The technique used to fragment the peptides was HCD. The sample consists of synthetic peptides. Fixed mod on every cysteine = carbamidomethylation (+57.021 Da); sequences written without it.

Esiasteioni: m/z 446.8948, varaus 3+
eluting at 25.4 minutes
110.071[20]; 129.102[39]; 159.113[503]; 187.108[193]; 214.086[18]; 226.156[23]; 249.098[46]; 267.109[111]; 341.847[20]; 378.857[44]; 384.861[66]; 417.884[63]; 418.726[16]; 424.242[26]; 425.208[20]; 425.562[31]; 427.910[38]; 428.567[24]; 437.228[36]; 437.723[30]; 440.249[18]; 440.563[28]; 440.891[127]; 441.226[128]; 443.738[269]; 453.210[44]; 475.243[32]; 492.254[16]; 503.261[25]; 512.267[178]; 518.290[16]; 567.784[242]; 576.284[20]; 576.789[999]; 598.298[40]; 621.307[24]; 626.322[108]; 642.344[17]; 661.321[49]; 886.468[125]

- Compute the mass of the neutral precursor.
  Mass (neutral) 1337.663 Da, computed as (m/z − 1.00728) × 3.

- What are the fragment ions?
  475.243  y3+ +NWR
661.321  y4+ +W
886.468  y6+ +PK
443.738  y6++
512.267  y7++ +H
341.847  y7+++
576.789  y8++ +E
384.861  y8+++
626.322  y9++ +V
417.884  y9+++
187.108  b2+ +SV
453.210  b4+ +EH
567.784  y8-H2O++
159.113  a2+
440.891  p-H2O+++
226.156  int PK
249.098  int EH-H2O
267.109  int EH
492.254  int EHPK
110.071  imm(H)
441.226  p-H2O+++ 13C

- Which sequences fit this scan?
  SVEHPKWNWR
Est. probability: 99%